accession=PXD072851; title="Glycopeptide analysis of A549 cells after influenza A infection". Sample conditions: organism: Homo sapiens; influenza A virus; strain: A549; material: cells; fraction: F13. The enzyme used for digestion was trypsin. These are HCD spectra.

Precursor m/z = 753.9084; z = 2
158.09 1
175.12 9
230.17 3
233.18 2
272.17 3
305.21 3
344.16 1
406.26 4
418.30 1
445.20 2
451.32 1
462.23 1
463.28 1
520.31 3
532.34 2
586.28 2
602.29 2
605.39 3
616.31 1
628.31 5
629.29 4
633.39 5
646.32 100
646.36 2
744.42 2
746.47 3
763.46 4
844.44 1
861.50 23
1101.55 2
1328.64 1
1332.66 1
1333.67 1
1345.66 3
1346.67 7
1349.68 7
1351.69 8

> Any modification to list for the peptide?
Yes. Mods: a TMTpro tag on the N-terminus.

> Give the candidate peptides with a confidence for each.
[TMTpro]-TGGIIDPSTGER [99%]

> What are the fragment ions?
158.09 y1-17; 175.12 y1; 305.21 cleaved tag; 344.16 y3-17; 406.26 b1; 445.20 y4-17; 462.23 y4; 463.28 b2; 520.31 b3; 605.39 a4; 628.31 y6-18; 629.29 y6-17; 633.39 b4; 646.32 y6; 746.47 b5; 861.50 b6; 1101.55 y11

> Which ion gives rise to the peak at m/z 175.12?
The peak at m/z 175.12 is assigned to y1, which represents the last residue (R), charge 1+.